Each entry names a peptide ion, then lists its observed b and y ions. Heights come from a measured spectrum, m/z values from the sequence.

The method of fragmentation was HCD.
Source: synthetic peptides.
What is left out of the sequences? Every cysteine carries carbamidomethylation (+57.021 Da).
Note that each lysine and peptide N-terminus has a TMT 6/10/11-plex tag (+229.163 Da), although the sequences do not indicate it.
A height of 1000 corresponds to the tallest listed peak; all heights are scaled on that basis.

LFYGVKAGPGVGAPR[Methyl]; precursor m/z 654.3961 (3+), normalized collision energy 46
189.1346  470 "y1"
257.1608  30 "y5^2"
286.1874  230 "y2"
334.1979  30 "y7^2"
343.2543  1000 "b1"
357.2245  70 "y3"
414.2459  140 "y4"
490.3227  520 "b2"
513.3143  40 "y5"
570.3358  60 "y6"
576.8561  50 "y10^2"
583.8705  200 "b6^2"
619.3891  90 "b7^2"
626.3904  60 "y11^2"
647.8998  240 "b8^2"
653.3860  180 "b3"
654.9011  60 "y12^2"
667.3886  150 "y7"
710.4075  350 "b4"
724.4100  210 "y8"
724.9370  160 "b10^2"
736.4328  20 "y13^2"
774.4711  30 "b11^2"
795.4471  160 "y9"
802.9819  40 "b12^2"
809.4759  120 "b5"
809.9670  30 "y14^2"
838.5004  10 "b13^2"
1308.7949  30 "y12"
1471.8583  10 "y13"

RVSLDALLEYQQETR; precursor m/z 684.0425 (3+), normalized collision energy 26
175.1190  60 "y1"
276.1666  240 "y2"
286.6895  10 "b3^2"
331.1668  20 "y5^2"
343.2315  10 "b4^2"
400.7450  1000 "b5^2"
405.2092  50 "y3"
412.6985  60 "y6^2"
436.2636  170 "b6^2"
477.2198  20 "y7^2"
492.8056  530 "b7^2"
533.2678  130 "y4"
533.7618  60 "y8^2"
549.3477  580 "b8^2"
613.8690  630 "b9^2"
661.3264  170 "y5"
695.4006  170 "b10^2"
759.4299  90 "b11^2"
800.4828  30 "b5"
823.4592  50 "b12^2"
824.3897  220 "y6"
871.5199  40 "b6"
887.9805  140 "b13^2"
938.5043  30 "b14^2"
953.4323  220 "y7"
984.6039  70 "b7"
1066.5164  100 "y8"
1097.6880  20 "b8"
1179.6005  20 "y9"
1226.7306  20 "b9"
1250.6376  110 "y10"

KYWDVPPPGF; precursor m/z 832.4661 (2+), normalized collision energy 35
223.1077  22 "y2"
320.1605  341 "y3"
417.2133  1000 "y4"
514.2660  516 "y5"
575.8367  407 "b5^2"
587.4281  132 "b1"
624.3631  472 "b6^2"
672.8895  44 "b7^2"
750.4915  66 "b2"
936.5707  44 "b3"
1051.5977  868 "b4"
1150.6661  165 "b5"
1247.7189  22 "b6"